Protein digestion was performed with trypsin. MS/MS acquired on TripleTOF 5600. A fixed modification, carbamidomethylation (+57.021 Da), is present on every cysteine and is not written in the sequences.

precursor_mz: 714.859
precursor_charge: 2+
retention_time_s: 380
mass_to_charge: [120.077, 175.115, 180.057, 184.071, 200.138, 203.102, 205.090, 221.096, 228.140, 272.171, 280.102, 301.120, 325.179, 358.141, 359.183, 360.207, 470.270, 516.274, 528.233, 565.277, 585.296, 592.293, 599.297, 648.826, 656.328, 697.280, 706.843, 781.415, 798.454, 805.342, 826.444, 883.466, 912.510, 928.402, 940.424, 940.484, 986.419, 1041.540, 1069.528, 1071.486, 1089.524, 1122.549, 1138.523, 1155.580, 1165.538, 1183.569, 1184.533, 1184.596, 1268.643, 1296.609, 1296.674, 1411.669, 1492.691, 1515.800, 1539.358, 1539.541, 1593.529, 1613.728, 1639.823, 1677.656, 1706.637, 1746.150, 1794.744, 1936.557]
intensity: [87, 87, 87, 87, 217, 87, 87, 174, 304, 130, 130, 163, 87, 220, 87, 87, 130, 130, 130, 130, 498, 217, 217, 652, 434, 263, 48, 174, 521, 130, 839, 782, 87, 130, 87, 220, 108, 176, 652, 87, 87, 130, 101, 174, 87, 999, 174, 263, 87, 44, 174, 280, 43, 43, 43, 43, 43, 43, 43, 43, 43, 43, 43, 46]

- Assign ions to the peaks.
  [(470.270, "b4"), (585.296, "b5"), (656.328, "b6"), (826.444, "b8"), (883.466, "b9"), (940.484, "b10"), (1069.528, "b11"), (1183.569, "b12"), (592.293, "b12++"), (1296.674, "b13"), (648.826, "b13++"), (528.233, "y5-H2O"), (1184.533, "y12-NH3"), (1165.538, "b12-H2O"), (1155.580, "a12")]

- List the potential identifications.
  RALEDAGLGGENLN
Chance of being right: 99%

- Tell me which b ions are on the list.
  b4, b5, b6, b8, b9, b10, b11, b12 and b13.